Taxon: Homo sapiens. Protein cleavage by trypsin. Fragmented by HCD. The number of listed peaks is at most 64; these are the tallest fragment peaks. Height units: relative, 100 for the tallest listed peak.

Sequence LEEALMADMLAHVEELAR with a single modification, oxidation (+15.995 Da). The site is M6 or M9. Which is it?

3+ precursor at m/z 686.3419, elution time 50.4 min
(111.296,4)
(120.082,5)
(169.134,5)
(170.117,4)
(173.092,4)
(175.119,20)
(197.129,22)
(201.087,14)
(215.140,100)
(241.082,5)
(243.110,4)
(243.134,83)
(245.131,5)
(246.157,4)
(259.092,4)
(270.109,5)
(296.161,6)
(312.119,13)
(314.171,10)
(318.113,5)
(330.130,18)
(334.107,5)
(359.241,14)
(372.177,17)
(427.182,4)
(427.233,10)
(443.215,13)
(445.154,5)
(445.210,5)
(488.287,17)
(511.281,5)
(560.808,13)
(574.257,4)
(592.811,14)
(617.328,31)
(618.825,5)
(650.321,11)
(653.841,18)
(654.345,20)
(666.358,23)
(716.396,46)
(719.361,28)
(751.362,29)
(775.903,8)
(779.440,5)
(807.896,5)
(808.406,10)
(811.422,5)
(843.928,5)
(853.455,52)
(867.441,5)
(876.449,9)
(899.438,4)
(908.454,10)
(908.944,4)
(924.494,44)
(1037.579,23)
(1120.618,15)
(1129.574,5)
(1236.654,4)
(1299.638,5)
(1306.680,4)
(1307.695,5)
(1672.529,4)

y10++ at 592.811, y11++ at 650.321 and y11+ at 1299.638 can be matched with the modification on M9, but not with it on M6. M9 carries the modification: LEEALMADM(ox)LAHVEELAR.

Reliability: secure
Ion assignments: 173.092 (int EA-CO), 175.119 (y1+), 201.087 (int EA), 215.140 (a2+), 241.082 (int EE-H2O), 243.134 (b2+), 245.131 (int LM), 246.157 (y2+), 259.092 (int EE), 296.161 (int EAL-H2O), 312.119 (int EEA-H2O), 314.171 (int EAL), 318.113 (int MAD), 330.130 (int EEA), 334.107 (int ADM(ox)), 359.241 (y3+), 372.177 (b3+), 427.233 (y7++), 443.215 (b4+), 445.210 (int EALM), 488.287 (y4+), 560.808 (y10-CH4SO++), 592.811 (y10++), 617.328 (y5+), 650.321 (y11++), 716.396 (y6+), 719.361 (y13-CH4SO++), 751.362 (y13++), 775.903 (y14-CH4SO++), 807.896 (y14++), 853.455 (y7+), 899.438 (y16-NH3++), 924.494 (y8+), 1037.579 (y9+), 1120.618 (y10-CH4SO+), 1299.638 (y11+), 1306.680 (y12-CH4SO+)